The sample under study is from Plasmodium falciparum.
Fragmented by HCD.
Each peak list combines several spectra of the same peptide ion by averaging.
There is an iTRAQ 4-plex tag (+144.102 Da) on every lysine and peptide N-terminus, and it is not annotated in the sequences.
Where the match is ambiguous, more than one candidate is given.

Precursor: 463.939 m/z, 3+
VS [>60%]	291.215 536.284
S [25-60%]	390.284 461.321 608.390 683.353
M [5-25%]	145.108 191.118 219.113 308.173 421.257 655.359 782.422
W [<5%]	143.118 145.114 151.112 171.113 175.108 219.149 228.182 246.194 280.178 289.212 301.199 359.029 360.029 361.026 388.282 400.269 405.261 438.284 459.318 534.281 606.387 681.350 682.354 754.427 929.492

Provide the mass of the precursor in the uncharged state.
1388.795 Da, calculated as (m/z − 1.00728) × 3.

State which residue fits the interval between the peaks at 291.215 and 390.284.
It works out to 99.069, which fits valine (V) (residue mass 99.068).

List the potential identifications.
YLDFVFAVK, probability 99%

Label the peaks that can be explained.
[(291.215, "y(1)"), (390.284, "y(2)"), (461.321, "y(3)"), (608.390, "y(4)"), (308.173, "b(1)"), (421.257, "b(2)"), (536.284, "b(3)"), (683.353, "b(4)"), (782.422, "b(5)"), (929.492, "b(6)"), (280.178, "a(1)"), (655.359, "a(4)"), (754.427, "a(5)"), (143.118, "internal-AV-CO"), (171.113, "internal-AV"), (191.118, "internal-FA-CO"), (219.113, "internal-FA"), (145.108, "cleaved tag")]